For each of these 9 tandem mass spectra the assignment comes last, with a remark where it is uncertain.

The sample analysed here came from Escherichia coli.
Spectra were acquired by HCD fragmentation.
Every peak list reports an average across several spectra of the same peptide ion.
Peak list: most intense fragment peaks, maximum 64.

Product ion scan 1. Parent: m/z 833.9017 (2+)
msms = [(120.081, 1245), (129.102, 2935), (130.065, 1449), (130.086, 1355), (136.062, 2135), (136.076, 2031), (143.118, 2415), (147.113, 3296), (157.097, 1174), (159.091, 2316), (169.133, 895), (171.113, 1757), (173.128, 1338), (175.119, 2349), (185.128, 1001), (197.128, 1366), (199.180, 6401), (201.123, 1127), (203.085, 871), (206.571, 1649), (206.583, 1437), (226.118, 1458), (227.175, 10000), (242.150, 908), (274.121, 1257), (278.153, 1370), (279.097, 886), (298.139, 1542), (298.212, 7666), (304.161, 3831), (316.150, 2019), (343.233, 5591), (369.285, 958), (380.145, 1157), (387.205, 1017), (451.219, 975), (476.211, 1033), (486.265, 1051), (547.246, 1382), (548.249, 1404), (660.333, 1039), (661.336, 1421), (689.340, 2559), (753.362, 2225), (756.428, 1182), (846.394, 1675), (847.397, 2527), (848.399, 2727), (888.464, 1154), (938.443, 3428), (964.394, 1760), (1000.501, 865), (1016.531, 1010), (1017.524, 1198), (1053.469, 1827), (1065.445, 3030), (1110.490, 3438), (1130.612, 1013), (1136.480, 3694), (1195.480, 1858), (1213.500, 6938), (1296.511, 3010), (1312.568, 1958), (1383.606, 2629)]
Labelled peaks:
ion	m/z
y_1 +K	147.113
y_2 +M	278.153
y_7	753.362
y_9 +GQ	938.443
y_10 +N(deam)	1053.469
y_11 +G	1110.490
b_2 +IL	227.175
b_3 +A	298.212
y_1-H2O	129.102
y_1-NH3	130.086
a_2	199.180
Candidates: {"ILAVC(cam)GN(deam)GQGSSMIMK": 0.99}
Chemical formula: C68H119N19O23S3
Calculated monoisotopic mass: 1665.7888 Da
Bonds covered: 8 of 15

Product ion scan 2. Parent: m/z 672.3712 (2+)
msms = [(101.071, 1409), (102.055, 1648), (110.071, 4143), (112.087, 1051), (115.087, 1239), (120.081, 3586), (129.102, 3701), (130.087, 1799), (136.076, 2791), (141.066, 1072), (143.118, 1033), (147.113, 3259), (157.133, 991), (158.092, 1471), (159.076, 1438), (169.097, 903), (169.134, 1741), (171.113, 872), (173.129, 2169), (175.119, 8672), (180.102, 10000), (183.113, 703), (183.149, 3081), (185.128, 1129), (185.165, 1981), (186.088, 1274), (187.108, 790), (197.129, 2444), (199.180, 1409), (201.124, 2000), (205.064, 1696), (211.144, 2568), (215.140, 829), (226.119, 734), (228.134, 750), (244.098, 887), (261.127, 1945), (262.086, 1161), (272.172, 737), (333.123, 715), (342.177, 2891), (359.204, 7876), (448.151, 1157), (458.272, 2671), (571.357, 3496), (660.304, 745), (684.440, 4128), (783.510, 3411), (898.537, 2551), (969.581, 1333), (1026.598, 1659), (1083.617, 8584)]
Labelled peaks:
ion	m/z
y_1 +R	175.119
y_3 +PS	359.204
y_4 +V	458.272
y_5 +L	571.357
y_6 +I	684.440
y_7 +V	783.510
y_8 +D	898.537
y_9 +A	969.581
y_10 +G	1026.598
y_11 +G	1083.617
b_2 +IM(ox)	261.127
b_7	660.304
y_1-NH3	158.092
y_3-NH3	342.177
b_2-CH4SO	197.129
internal-GGA	186.088
internal-M(ox)G	205.064
internal-GAD	244.098
internal-M(ox)GG	262.086
internal-M(ox)GGA	333.123
Imm-R-NH3	112.087
Candidates: {"IM(ox)GGADVILVPSR": 0.99}
Chemical formula: C58H102N16O18S
Calculated monoisotopic mass: 1342.7279 Da
Bonds covered: 10 of 12

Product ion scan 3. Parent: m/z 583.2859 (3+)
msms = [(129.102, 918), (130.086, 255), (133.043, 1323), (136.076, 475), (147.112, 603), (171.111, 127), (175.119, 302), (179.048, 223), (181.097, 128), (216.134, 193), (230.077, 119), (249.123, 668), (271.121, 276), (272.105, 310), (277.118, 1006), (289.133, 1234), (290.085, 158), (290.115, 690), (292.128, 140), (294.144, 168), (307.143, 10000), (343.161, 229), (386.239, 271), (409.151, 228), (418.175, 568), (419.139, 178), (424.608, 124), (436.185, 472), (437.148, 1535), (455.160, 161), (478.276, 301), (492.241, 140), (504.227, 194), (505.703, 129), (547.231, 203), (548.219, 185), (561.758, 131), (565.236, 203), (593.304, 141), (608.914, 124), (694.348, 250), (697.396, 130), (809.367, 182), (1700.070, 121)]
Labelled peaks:
ion	m/z
y_1 +R	175.119
y_4 +GFV	478.276
y_5 +N(deam)	593.304
y_6 +T	694.348
y_7 +D	809.367
Imm-C(cam)	133.043
Candidates: {"KEGIHTC(cam)LDTN(deam)GFVR": 0.90}
Chemical formula: C74H118N22O25S
Calculated monoisotopic mass: 1746.8359 Da
Bonds covered: 5 of 14

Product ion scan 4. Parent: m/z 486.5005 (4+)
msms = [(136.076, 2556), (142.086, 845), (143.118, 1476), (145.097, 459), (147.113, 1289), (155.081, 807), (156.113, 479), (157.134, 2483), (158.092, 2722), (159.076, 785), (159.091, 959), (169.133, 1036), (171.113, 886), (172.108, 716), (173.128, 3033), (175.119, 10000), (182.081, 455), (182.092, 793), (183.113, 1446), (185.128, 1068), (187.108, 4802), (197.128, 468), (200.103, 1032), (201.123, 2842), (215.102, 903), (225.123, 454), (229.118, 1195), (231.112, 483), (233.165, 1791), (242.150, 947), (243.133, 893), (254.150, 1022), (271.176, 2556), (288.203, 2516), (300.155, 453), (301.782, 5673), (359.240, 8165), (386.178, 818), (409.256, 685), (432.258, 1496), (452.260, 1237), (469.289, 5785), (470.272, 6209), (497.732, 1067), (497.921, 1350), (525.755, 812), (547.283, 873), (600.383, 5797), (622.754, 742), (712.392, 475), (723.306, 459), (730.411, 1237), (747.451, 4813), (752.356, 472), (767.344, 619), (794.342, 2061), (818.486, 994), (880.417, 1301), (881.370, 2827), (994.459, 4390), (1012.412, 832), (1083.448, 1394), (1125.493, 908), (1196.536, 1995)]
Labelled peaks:
ion	m/z
y_1 +R	175.119
y_2 +L	288.203
y_3 +A	359.240
y_5 +IQ	600.383
y_6 +F	747.451
y_7 +A	818.486
b_2 +IS	201.123
b_7	752.356
b_8 +Q	880.417
b_9 +N	994.459
b_9²⁺	497.732
b_10 +M	1125.493
b_11 +A	1196.536
y_1-NH3	158.092
y_2-NH3	271.176
y_4-H2O	469.289
y_4-NH3	470.272
b_2-H2O	183.113
b_3-H2O	254.150
a_2	173.128
internal-AV-CO	143.118
internal-AL-CO	157.134
internal-SA	159.076
internal-AV	171.113
internal-QA-CO	172.108
internal-AL	185.128
internal-QA	200.103
internal-VE	229.118
internal-IQ	242.150
internal-AVE	300.155
Candidates: {"ISAVEHDQNMAFIQALR": 0.99}
Chemical formula: C84H135N25O26S
Calculated monoisotopic mass: 1941.9731 Da
Bonds covered: 10 of 16

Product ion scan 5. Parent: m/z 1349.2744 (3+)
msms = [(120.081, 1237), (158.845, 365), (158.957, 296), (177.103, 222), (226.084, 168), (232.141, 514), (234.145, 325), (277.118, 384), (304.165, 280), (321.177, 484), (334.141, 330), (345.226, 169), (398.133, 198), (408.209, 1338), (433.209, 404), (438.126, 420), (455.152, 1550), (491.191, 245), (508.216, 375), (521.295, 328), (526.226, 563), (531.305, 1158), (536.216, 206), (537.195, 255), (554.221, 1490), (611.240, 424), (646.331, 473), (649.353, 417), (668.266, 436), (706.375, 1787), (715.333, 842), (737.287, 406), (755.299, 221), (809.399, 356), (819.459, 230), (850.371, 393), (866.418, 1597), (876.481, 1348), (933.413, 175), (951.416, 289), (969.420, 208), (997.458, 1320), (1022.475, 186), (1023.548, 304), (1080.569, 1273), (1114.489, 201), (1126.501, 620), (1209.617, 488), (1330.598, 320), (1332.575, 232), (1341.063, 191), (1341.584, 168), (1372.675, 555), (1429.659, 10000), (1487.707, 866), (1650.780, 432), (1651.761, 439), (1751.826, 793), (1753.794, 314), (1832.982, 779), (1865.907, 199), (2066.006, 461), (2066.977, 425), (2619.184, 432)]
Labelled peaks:
ion	m/z
y_2 +GR	232.141
y_3 +L	345.226
y_4 +W	531.305
y_5 +D	646.331
y_6 +Y	809.399
y_7 +G	866.418
y_8 +M	997.458
y_9 +E	1126.501
y_11 +GF	1330.598
y_12 +V	1429.659
y_12²⁺	715.333
b_8	850.371
internal-FE	277.118
internal-VGF	304.165
internal-GFE	334.141
internal-VGFE	433.209
Imm-F	120.081
Candidates: {"IN(deam)NN(deam)GPTHENQLGAGAFGGYQVN(deam)PYVGFEMGYDWLGR": 0.30, "INN(deam)N(deam)GPTHENQLGAGAFGGYQVN(deam)PYVGFEMGYDWLGR": 0.25, "IN(deam)NN(deam)GPTHEN(deam)QLGAGAFGGYQVNPYVGFEMGYDWLGR": 0.15, "INN(deam)N(deam)GPTHEN(deam)QLGAGAFGGYQVNPYVGFEMGYDWLGR": 0.10, "something else": 0.20}

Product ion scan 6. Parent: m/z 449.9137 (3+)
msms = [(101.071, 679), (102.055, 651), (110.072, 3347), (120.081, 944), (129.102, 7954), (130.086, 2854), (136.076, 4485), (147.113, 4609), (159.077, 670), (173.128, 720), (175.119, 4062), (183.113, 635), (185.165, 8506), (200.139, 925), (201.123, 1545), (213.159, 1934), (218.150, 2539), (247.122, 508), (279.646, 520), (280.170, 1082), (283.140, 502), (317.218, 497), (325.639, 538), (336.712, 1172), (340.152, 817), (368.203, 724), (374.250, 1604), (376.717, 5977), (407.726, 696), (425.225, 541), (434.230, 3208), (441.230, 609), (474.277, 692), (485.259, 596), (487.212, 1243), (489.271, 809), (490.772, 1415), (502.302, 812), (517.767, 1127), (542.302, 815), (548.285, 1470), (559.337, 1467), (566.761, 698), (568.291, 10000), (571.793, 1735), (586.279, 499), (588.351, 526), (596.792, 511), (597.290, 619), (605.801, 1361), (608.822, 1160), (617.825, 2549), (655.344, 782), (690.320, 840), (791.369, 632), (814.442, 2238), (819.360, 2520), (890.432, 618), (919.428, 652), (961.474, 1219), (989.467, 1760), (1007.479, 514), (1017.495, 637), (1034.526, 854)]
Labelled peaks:
ion	m/z
y_1 +K	147.113
y_2 +A	218.150
y_3 +V	317.218
y_7	814.442
y_7²⁺	407.726
y_9 +GY	1034.526
y_9²⁺	517.767
y_10²⁺ +T	568.291
y_11²⁺ +V	617.825
b_2 +IV	213.159
y_1-H2O	129.102
y_1-NH3	130.086
y_2-H2O	200.139
y_2-NH3	201.123
y_9-NH3	1017.495
y_11-H2O²⁺	608.822
a_2	185.165
internal-TG	159.077
Imm-E	102.055
Imm-Y	136.076
Candidates: {"IVTGYPRDEVAK": 0.99}
Chemical formula: C60H98N16O19
Calculated monoisotopic mass: 1346.7194 Da
Bonds covered: 7 of 11

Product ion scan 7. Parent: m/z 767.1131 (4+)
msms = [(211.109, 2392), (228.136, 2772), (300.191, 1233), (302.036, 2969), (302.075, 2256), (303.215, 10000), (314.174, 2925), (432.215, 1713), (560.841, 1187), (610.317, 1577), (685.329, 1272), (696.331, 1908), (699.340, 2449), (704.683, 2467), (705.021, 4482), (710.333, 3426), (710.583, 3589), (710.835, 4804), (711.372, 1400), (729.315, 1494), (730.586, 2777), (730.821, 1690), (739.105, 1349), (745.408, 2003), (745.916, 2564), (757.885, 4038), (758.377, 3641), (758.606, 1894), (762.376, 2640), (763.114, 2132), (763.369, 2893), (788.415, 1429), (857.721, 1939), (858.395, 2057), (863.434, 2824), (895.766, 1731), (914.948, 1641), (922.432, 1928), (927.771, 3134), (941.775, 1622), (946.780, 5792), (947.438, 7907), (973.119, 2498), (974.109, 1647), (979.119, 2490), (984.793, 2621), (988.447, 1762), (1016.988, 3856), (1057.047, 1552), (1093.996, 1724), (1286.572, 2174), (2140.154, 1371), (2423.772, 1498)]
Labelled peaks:
ion	m/z
y_2 +KR	303.215
y_6	762.376
y_7 +T	863.434
y_7²⁺	432.215
y_21³⁺	857.721
y_23³⁺ +PL	927.771
y_24³⁺ +G	946.780
y_24⁴⁺	710.333
y_25³⁺ +N	984.793
b_2 +IN	228.136
b_2-NH3	211.109
y_24⁴⁺ 13C	710.583
y_24⁴⁺ 13C2	710.835
Candidates: {"INGPLNEQLHERHDASDFETNTEDKR": 0.90}
Chemical formula: C127H197N41O48
Calculated monoisotopic mass: 3064.4235 Da
Bonds covered: 7 of 25

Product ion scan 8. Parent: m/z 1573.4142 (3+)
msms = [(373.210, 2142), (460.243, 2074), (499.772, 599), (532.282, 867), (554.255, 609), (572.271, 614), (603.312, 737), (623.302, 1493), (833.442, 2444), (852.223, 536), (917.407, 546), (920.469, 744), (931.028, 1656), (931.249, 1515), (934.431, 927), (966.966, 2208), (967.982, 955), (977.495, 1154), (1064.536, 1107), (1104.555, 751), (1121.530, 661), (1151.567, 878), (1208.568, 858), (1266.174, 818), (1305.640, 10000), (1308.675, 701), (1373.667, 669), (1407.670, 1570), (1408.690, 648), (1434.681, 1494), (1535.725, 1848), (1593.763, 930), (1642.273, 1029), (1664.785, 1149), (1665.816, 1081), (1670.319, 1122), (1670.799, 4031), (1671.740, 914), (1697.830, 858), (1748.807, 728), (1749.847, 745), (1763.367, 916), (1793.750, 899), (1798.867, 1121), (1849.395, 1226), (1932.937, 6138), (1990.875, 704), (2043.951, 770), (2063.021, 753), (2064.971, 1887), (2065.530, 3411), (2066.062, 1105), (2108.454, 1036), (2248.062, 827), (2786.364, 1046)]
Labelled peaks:
ion	m/z
y_3 +PEK	373.210
y_4 +S	460.243
y_5 +Y	623.302
y_7 +PI	833.442
y_8 +S	920.469
y_9 +G	977.495
y_10 +S	1064.536
y_11 +S	1151.567
y_12 +G	1208.568
y_13 +P	1305.640
y_14 +E	1434.681
y_15 +T	1535.725
y_18 +GGV	1748.807
y_20 +PS	1932.937
y_20²⁺	966.966
y_33²⁺	1642.273
y_34²⁺ +G	1670.799
y_41²⁺	2064.971
y_42²⁺ +S	2108.454
b_11	1121.530
b_27	2786.364
y_21-NH3	2043.951
b_6-H2O	572.271
b_11-NH3	1104.555
internal-PTSFV	532.282
internal-PTSFVA	603.312
Candidates: {"ISNSTSPTSFVAWGGGAGTTHLN(deam)VQWQPSGGVTEPGSSGSPIYSPEK": 0.90}
Chemical formula: C207H309N55O72
Calculated monoisotopic mass: 4717.2209 Da
Bonds covered: 19 of 46

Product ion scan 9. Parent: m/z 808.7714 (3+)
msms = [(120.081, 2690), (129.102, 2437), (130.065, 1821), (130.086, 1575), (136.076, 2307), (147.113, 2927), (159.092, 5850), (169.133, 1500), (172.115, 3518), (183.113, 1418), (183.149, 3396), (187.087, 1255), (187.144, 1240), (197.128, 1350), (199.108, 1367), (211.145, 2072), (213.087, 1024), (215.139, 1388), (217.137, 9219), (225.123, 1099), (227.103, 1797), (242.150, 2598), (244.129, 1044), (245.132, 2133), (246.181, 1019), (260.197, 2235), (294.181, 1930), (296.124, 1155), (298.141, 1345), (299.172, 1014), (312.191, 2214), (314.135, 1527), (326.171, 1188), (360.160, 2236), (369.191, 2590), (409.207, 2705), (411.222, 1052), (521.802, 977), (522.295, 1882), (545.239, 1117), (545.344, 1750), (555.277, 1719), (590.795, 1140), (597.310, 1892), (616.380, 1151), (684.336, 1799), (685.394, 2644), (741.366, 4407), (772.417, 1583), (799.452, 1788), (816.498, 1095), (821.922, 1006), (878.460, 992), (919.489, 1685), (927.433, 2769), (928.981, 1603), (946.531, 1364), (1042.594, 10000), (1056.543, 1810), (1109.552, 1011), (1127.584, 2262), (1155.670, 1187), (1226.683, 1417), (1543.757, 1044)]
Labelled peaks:
ion	m/z
y_1 +K	147.113
y_2 +V	246.181
y_4 +WL	545.344
y_5 +A	616.380
y_7 +SI	816.498
y_9 +PE	1042.594
y_9²⁺	521.802
y_10 +I	1155.670
b_2 +IQ	242.150
b_3 +G	299.172
b_5 +MD	545.239
b_7 +PV	741.366
b_8 +W	927.433
y_1-H2O	129.102
y_1-NH3	130.086
b_2-NH3	225.123
b_10-H2O	1109.552
internal-TAA	244.129
internal-PES-H2O	296.124
internal-PES	314.135
internal-AIPE	411.222
internal-PESIAW	684.336
Imm-W	159.092
Candidates: {"IQGMDPVWVTAAIPESIAWLVK": 0.99}
Chemical formula: C114H178N26O30S
Calculated monoisotopic mass: 2423.2923 Da
Bonds covered: 12 of 21